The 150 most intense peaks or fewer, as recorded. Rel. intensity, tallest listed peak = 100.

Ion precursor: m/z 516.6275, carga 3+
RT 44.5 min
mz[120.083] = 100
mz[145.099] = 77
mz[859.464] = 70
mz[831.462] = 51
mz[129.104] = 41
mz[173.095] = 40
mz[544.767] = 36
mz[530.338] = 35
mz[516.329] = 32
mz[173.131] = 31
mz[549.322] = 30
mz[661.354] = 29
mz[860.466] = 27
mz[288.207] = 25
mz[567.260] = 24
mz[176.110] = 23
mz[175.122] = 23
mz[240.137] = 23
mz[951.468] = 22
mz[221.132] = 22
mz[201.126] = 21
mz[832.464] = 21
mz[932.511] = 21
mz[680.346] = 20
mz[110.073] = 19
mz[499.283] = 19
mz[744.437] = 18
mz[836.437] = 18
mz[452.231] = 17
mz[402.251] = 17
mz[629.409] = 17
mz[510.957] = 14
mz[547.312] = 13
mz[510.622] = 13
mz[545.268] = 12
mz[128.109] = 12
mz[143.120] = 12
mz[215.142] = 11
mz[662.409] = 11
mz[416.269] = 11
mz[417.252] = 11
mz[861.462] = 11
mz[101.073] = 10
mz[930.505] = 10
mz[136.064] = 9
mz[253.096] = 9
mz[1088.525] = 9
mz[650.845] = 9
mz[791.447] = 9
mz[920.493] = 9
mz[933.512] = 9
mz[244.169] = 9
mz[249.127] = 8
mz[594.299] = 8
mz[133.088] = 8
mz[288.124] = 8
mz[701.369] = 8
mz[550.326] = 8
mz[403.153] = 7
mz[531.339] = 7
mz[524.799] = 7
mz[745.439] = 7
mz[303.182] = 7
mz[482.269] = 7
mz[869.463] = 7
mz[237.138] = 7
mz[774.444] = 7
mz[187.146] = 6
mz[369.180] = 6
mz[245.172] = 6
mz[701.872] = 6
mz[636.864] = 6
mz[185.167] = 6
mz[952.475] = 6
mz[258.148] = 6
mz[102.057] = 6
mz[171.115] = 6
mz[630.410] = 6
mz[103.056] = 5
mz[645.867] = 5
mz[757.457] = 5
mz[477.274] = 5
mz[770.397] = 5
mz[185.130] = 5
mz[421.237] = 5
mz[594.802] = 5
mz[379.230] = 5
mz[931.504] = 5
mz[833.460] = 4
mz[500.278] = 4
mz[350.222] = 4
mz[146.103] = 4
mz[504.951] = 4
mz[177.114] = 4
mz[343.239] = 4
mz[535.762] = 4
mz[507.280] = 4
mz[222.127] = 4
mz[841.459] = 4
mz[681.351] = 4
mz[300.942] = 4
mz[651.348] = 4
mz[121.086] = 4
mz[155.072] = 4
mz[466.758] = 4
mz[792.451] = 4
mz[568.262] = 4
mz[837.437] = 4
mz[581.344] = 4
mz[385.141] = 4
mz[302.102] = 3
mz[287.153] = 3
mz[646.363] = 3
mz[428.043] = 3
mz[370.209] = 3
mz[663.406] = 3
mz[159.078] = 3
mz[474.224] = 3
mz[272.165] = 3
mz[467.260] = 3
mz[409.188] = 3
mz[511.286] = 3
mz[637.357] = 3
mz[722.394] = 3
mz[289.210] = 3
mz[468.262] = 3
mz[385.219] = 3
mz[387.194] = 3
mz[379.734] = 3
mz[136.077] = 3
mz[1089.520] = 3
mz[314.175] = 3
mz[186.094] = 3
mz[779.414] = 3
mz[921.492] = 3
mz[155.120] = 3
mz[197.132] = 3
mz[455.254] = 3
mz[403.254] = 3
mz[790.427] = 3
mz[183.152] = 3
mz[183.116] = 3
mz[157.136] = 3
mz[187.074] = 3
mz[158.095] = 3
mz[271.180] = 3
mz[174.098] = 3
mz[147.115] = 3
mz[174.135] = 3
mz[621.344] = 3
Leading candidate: EKELKEELFNLR [secure, 99%]
Chemical formula: C69H114N18O22 | Calculated monoisotopic mass: 1546.8355 Da | Mass error: +16.2 ppm | Share of listed intensity explained: 24% | Cleavages seen: 10 of 11 | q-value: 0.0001 | Protein: Large ribosomal subunit protein uL29 (rpmC, A0A1D2L5H8) | Organism: Brochothrix thermosphacta | Order not shown by the fragments: E1-K2
Fragment ions:
102.057  a1
120.083  imm(F)
121.086  imm(F) isotope
158.095  y1-NH3
175.122  y1
240.137  b2-H2O
258.148  b2
271.180  y2-NH3
288.207  y2
289.210  y2 isotope
369.180  b3-H2O
370.209  b6-H2O^2+
385.219  y3-NH3
387.194  b3
402.251  y3
403.254  y3 isotope
452.231  y7-NH3^2+
482.269  b4-H2O
500.278  b4
510.622  p-H2O^3+
510.957  p-NH3^3+
524.799  y8^2+
549.322  y4
550.326  y4 isotope
581.344  y9^2+
636.864  y10-H2O^2+
637.357  y10-NH3^2+
645.867  y10^2+
646.363  y10^2+ isotope
662.409  y5
791.447  y6
792.451  y6 isotope
920.493  y7
921.492  y7 isotope
Probable second peptide in the scan: VTGLNMLQR (2+), giving b2 201.126, y2 303.182, y3 416.269, y4 547.312, y5 661.354, y6 774.444, y7 831.462, y8 932.511

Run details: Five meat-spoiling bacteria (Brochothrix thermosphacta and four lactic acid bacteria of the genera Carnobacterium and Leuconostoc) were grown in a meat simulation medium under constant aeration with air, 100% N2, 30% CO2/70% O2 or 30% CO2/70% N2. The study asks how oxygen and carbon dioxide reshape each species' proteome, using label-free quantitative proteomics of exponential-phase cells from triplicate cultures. Experimental condition: material: bacterial cells; medium: meat simulation medium; time: exponential growth phase. The protease used was trypsin. Precursors were fragmented using HCD; instrument: Q Exactive HF-X.